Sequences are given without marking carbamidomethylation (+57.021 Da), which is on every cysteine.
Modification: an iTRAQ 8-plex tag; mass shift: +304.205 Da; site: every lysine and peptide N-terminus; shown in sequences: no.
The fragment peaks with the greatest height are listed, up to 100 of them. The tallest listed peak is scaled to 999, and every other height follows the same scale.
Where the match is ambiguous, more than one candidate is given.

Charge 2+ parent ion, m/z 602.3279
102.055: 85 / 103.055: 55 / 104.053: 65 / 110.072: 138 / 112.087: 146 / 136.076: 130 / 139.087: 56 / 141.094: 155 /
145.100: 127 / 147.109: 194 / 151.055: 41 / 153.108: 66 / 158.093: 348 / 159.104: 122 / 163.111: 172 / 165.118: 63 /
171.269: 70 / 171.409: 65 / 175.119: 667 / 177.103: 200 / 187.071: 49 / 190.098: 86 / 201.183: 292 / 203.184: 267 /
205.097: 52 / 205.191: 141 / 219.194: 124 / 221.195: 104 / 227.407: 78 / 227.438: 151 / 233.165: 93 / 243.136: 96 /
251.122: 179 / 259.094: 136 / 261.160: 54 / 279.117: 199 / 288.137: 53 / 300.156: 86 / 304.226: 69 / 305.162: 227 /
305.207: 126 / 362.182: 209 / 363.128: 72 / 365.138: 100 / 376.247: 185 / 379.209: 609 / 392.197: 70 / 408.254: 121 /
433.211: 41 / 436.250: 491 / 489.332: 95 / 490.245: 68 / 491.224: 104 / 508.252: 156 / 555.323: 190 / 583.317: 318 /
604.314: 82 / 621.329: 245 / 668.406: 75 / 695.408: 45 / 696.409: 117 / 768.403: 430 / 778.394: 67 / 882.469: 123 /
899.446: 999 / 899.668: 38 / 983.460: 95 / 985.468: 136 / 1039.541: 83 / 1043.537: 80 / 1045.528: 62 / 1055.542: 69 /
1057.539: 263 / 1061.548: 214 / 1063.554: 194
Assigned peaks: y1 +R 175.119; y3 +GF 379.209; y4 +E 508.252; y5 +L 621.329; y6 +F 768.403; b1 +M 436.250; b2 +F 583.317; b3 +L 696.409; b5 +EG 882.469; y1-NH3 158.093; y2-NH3 305.162; y3-NH3 362.182; y4-H2O 490.245; y4-NH3 491.224; y5-NH3 604.314; a1 408.254; a2 555.323; a3 668.406; int(LEG) 300.156; immonium E 102.055; immonium M 104.053; immonium R-NH3 112.087
Peptide candidates:
1. MFLEGFR (prob. 99%)
Formula: C49[13C]7H86N13[15N]O13S | Calculated monoisotopic mass: 1202.6425 Da | Explained intensity: 42% | Bonds covered: 6 of 6 | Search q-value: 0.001 | Stretches of unproven order: none

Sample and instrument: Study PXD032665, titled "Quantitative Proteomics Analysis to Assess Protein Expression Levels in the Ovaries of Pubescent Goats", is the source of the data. Origin (species): Capra hircus. Conditions of this sample: strain: Anhui white goat; material: ovary; itraq mix: prepubertal and pubertal ovaries. Proteins were subjected to digestion with trypsin. Note that the instrument was Q Exactive HF.